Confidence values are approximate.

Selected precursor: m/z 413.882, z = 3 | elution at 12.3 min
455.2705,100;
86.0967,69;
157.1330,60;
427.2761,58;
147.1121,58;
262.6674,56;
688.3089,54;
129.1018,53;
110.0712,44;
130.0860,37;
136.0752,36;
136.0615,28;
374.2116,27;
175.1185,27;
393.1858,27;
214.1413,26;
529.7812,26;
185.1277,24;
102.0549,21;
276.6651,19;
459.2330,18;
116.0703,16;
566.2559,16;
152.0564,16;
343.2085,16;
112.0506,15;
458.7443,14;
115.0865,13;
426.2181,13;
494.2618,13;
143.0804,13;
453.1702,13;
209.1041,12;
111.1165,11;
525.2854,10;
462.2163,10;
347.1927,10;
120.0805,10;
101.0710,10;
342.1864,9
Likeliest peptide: ARGGLPPEDAEK
Match probability: 0.99
Formula: C52H86N16O19
Theoretical neutral mass: 1238.6255 Da
Matched intensity: 47%
Bond coverage: 6 of 11
Species: Caulobacter vibrioides
Neutral mass: 1238.624 Da
Peak annotations:
m/z 86.10: imm(L/I)
m/z 102.05: imm(E)
m/z 129.10: y1-H2O+
m/z 130.09: y1-NH3+
m/z 147.11: y1+
m/z 276.67: b6++
m/z 342.19: b4+
m/z 347.19: y3+
m/z 393.19: y7++
m/z 427.28: a5+
m/z 455.27: b5+
m/z 462.22: y4+
m/z 688.31: y6+

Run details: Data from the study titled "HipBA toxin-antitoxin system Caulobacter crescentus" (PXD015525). Sample species: Caulobacter vibrioides NA1000. Conditions of this sample: strain: NA1000; material: cells; genotype: wild type; time: exponential phase; medium: PYE; extract: SCX fraction, IMAC phosphopeptide enrichment. The peptides come from proteins digested with trypsin. Instrument and fragmentation method: Q Exactive, HCD.